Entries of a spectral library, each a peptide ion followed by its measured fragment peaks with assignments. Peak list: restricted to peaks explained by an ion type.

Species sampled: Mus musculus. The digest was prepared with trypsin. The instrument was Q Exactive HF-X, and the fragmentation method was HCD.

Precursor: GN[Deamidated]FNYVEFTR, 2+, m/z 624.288
102.056 68 imm E
120.081 999 imm F
136.076 153 imm Y
173.056 125 b2
262.118 50 FN internal
276.167 90 y2
292.130 287 a3
320.125 63 b3
417.140 142 b4-NH3
423.236 208 y3
552.282 458 y4
580.203 45 b5-NH3
651.349 668 y5
814.410 390 y6
911.426 72 y7-NH3
928.454 554 y7
Probability: 98%

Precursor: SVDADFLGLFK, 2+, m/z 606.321
120.081 716 imm F
129.103 698 y1-H2O
147.113 105 y1
159.113 999 a2
187.108 267 b2
294.184 73 y2
302.137 82 b3
464.291 229 y4
724.446 99 y6
839.463 83 y7
910.501 149 y8
1025.530 424 y9
1065.511 99 b10
Probability: 99%

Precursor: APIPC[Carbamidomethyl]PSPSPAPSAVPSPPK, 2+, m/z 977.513
129.103 139 y1-H2O
147.113 189 y1
169.097 188 b2
341.219 646 y3
410.241 197 y4-H2O
428.253 105 y4
525.303 328 y5
539.266 134 b5
708.379 264 y15²⁺
836.924 999 y17²⁺
879.492 128 y9
893.465 128 y18²⁺
1047.584 119 y11
1231.662 208 y13
1415.747 330 y15
1429.702 114 b15
Probability: 99%